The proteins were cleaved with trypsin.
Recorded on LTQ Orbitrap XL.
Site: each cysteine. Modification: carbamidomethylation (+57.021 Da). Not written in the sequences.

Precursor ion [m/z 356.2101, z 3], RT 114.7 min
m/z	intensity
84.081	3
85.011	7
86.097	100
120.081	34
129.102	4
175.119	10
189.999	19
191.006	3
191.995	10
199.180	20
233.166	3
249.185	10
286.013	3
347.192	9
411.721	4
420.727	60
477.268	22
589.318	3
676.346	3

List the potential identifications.
IIFSGAFRR (confidence 99%)

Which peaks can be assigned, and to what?
86.097 [L/I immonium] | 420.727 [y(7)^2] | 120.081 [F immonium] | 477.268 [y(8)^2] | 199.180 [a(2)] | 175.119 [y(1)] | 347.192 [y(6)^2] | 411.721 [y(7)-18^2] | 676.346 [y(6)-17] | 589.318 [y(5)-17]

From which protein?
Deoxyguanosinetriphosphate triphosphohydrolase-like protein (dgt, Q88L33), residues 34 to 42.

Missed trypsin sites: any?
The enzyme failed to cut after R8, giving a count of 1.

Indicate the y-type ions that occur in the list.
y1, y6, y7 and y8.